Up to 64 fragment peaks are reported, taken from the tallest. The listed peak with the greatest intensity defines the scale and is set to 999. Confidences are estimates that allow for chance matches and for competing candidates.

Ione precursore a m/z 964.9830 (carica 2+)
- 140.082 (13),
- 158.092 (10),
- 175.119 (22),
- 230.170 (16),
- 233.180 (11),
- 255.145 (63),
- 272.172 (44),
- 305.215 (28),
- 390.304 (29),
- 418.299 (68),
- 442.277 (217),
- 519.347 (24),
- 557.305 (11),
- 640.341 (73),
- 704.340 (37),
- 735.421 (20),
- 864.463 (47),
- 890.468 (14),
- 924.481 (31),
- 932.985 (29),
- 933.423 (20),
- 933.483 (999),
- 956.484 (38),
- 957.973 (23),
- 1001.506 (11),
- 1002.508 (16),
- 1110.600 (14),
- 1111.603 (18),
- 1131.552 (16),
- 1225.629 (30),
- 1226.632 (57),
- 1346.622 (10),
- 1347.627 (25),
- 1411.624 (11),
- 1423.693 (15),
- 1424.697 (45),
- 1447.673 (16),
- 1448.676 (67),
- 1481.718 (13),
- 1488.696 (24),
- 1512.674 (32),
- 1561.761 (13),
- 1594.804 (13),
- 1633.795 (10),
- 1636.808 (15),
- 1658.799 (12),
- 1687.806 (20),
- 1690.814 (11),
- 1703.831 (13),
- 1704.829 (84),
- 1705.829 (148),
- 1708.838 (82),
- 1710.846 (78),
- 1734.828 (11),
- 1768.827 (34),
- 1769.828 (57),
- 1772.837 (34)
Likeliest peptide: (+304.21)-LTSEEVFDM(+15.99)DGIPR (99%)
Elemental formula: C77[13C]7H134N18[15N]2O29S; Calculated mass: 1927.9522 Da; Explained intensity: 29%; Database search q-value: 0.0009; Species: Mus musculus; Measured neutral mass: 1927.951 Da; Order not shown by the fragments: S3-E4, V6-F7, G11-I12
What each peak is: y1+ (175.12), y2+ (272.17), y4+ (442.28), y5+ (557.31), y6+ (704.34), b1+ (418.30), b2+ (519.35), b4+ (735.42), b5+ (864.46), b7+ (1110.60), b8+ (1225.63), y1-NH3+ (158.09), y2-NH3+ (255.15), y6-CH4SO+ (640.34), y9-CH4SO+ (1001.51), y12-CH4SO+ (1346.62), y13-CH4SO+ (1447.67), b10-CH4SO+ (1423.69), a1+ (390.30), precursor-CH4SO++ (932.99), tag ion (305.22), b7+ M+1 (1111.60)

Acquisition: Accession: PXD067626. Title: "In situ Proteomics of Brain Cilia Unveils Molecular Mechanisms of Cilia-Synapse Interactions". Sample origin: Mus musculus. The peptides result from digestion with trypsin. Fragmentation by HCD.